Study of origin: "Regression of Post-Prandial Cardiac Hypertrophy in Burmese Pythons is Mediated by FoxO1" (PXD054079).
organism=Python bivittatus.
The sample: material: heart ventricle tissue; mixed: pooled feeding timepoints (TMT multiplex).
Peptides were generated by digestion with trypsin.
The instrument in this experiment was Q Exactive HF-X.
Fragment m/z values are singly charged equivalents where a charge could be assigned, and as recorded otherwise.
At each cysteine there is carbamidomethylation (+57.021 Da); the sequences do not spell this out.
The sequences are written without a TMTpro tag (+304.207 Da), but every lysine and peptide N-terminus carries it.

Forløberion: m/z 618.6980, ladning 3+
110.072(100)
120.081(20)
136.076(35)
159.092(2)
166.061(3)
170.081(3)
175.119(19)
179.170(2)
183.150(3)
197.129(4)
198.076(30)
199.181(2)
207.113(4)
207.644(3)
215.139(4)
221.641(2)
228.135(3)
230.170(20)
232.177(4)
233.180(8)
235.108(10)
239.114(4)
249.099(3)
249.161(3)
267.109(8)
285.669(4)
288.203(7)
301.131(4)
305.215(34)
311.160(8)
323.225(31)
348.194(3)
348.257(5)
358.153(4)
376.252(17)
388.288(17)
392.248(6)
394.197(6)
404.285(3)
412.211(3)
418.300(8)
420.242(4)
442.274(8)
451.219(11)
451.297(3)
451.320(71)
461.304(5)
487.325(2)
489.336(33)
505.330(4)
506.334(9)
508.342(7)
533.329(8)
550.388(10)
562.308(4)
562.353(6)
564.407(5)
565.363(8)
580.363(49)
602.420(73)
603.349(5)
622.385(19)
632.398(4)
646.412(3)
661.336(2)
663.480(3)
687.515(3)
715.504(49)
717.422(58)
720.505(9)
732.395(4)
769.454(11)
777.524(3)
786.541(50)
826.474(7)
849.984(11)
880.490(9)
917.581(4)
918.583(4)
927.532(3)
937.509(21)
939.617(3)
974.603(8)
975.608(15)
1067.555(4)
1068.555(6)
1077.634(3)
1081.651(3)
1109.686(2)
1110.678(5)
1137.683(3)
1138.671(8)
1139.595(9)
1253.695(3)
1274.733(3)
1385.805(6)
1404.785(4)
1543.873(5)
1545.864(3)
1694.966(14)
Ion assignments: y1 +K = 451.320; y2 +E = 580.363; y3 +H = 717.422; y4 +Y = 880.490; y5 +G = 937.509; y6 +M = 1068.555; y7 +A = 1139.595; b1 +A = 376.252; b2 +L = 489.336; b3 +L = 602.420; b4 +I = 715.504; b5 +A = 786.541; b6 +M = 917.581; b7 +G = 974.603; b9 +YH = 1274.733; y2-H2O = 562.353; a1 = 348.257; a4 = 687.515; internal HE-CO = 239.114; internal HE-H2O = 249.099; internal HE = 267.109; internal YH = 301.131; internal GYH = 358.153; H immonium = 110.072; Y immonium = 136.076; cleaved tag = 305.215
Peptide: ALLIAMGYHEK
Estimated probability: 0.99
PTMs: only the fixed ones | Calculated monoisotopic mass: 1853.0730 Da | Matched intensity: 57% | From protein: NEDD8 ultimate buster 1 (NUB1, A0A9F2QUX5) | Position in protein: 254-264 | Measured neutral mass: 1853.072 Da | Order taken from the database: none